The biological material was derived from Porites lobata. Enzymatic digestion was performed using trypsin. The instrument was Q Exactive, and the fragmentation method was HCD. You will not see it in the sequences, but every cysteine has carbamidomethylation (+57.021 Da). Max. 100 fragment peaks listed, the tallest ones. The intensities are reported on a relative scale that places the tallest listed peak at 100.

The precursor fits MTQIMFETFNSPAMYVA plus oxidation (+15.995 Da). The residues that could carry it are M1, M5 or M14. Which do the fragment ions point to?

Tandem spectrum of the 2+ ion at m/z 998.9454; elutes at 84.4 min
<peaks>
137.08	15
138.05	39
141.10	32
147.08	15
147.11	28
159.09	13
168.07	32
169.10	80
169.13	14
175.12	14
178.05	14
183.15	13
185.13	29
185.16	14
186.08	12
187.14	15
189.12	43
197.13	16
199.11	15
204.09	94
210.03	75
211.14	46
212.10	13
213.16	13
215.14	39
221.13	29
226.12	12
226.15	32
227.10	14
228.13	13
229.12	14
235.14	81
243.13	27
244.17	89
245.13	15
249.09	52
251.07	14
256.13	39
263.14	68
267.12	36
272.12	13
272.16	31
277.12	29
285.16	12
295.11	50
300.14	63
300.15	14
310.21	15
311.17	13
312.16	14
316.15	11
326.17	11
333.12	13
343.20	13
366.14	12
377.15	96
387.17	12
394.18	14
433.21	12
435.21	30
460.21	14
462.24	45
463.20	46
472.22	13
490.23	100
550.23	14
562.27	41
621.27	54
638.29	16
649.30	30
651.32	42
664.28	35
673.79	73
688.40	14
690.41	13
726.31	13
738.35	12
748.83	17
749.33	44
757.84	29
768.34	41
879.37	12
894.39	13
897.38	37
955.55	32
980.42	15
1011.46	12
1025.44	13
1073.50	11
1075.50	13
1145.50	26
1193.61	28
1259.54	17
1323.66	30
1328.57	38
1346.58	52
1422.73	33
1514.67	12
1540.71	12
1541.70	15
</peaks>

The assignment to M1 agrees with b(2) at 249.09, b(3) at 377.15 and b(4) at 490.23, while the assignment to M5 does not. Putting the modification on M1 matches b(3) at 377.15, b(4) at 490.23 and b(5) at 621.27; putting it on M14 does not. The modified site is M1, giving M(ox)TQIMFETFNSPAMYVA.

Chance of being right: 99%
Ions assigned: 189.12 is y(2), 249.09 is b(2), 256.13 is internal-SPA, 300.14 is internal-PAM, 343.20 is internal-TQI, 377.15 is b(3), 387.17 is internal-SPAM, 394.18 is internal-MYV, 462.24 is a(4), 463.20 is internal-PAMY, 472.22 is b(4)-H2O, 490.23 is b(4), 562.27 is internal-PAMYV, 621.27 is b(5), 651.32 is y(6), 738.35 is y(7), 768.34 is b(6), 879.37 is b(7)-H2O, 897.38 is b(7), 980.42 is b(8)-H2O, 1145.50 is b(9), 1259.54 is b(10), 1328.57 is b(11)-H2O, 1346.58 is b(11), 1514.67 is b(13)